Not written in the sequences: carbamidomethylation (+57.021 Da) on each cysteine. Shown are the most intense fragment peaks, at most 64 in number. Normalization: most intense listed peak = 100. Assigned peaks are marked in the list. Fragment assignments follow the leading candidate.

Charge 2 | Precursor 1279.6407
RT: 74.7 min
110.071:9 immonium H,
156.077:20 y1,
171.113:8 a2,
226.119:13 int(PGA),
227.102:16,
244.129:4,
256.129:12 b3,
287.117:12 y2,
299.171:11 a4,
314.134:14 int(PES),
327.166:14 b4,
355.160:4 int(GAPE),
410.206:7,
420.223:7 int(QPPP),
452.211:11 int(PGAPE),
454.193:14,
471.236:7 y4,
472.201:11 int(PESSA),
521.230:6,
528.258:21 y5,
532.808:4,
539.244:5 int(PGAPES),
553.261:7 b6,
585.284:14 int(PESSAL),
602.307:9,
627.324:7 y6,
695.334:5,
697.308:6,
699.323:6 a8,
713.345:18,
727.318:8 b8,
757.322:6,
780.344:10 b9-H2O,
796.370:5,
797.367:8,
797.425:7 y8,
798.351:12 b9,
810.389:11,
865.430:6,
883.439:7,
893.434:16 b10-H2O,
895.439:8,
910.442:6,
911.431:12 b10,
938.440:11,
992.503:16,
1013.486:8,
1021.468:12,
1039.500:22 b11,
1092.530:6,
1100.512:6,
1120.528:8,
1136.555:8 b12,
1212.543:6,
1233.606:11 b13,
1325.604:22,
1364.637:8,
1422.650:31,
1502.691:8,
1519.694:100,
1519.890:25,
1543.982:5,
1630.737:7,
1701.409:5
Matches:
#1 TPGAPESSALQPPPQSSEGLVGALMH - 99%
Calculated monoisotopic mass: 2557.2483 Da; Error: +7.3 ppm; Intensity explained: 43%; Order taken from the database: T1-G3, P5-E6, P14-E18, G19-L20, A23-L24

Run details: Material from Homo sapiens was analysed. Sample details: clinical group: histologically normal; time: adult; material: CD8+ T cells; extract: basic reversed-phase peptide fractionation; method: basic reversed-phase fractionation, LTQ Orbitrap Elite; fraction: 14. The fragmentation method was HCD.